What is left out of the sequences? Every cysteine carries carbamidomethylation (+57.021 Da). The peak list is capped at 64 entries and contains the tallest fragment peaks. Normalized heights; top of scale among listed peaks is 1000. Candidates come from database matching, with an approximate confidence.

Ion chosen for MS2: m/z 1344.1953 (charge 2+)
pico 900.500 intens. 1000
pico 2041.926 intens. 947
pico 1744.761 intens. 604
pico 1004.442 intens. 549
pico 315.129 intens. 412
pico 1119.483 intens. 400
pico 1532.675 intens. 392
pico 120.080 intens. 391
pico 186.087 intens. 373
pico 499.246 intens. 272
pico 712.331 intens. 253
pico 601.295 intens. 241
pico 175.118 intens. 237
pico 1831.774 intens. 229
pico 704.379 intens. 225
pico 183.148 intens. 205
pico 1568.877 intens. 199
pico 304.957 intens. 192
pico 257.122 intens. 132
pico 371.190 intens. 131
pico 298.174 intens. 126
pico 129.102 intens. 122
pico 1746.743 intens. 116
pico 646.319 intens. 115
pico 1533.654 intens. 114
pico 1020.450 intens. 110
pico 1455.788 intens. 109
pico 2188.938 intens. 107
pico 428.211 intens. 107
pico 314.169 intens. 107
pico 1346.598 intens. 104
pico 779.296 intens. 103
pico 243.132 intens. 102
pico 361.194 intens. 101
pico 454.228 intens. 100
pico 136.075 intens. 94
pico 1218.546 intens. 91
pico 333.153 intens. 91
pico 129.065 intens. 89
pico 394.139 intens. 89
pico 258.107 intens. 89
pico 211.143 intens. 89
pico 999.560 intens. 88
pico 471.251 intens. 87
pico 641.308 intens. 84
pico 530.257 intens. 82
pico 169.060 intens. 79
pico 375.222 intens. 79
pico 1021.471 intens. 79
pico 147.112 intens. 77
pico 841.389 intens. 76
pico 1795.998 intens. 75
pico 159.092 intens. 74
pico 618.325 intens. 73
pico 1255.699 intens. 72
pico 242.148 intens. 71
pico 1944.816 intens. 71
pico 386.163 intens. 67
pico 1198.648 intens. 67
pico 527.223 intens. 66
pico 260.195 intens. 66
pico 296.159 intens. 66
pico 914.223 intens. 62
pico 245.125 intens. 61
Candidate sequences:
- MFDQQEIQVLISGAQVPVSLEDLK (prob. 99%)
Modified residues: none; Formula: C119H195N29O39S; Monoisotopic mass: 2686.3888 Da; Precursor mass error: -4.7 ppm; Explained intensity: 32%; Bond coverage: 14 of 23; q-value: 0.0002; Protein match: Ubiquitin-protein ligase E3C (Ube3c, Q80U95); Protein positions: 954-977; Order taken from the database: M1-D3, Q4-E6, I11-S12, A14-Q15, P17-V18, S19-E21
Explained peaks: 120.080 -> imm F, 129.102 -> y1-H2O, 147.112 -> y1, 257.122 -> internal GAQ, 260.195 -> y2, 371.190 -> internal QEI, 375.222 -> y3, 386.163 -> internal QQE, 394.139 -> b3, 499.246 -> internal QQEI, 641.308 -> internal PVSLED, 704.379 -> y6, 779.296 -> b6, 900.500 -> y8, 999.560 -> y9, 1020.450 -> b8, 1198.648 -> y11, 1255.699 -> y12, 1455.788 -> y14, 1568.877 -> y15, 1795.998 -> y17

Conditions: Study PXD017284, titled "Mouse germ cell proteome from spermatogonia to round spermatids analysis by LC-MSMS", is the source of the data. Derived from Mus musculus. Recorded for this sample: material: male germ cells; fraction: fraction 3. Cleavage enzyme: trypsin. Instrument and fragmentation method: Q Exactive HF, HCD.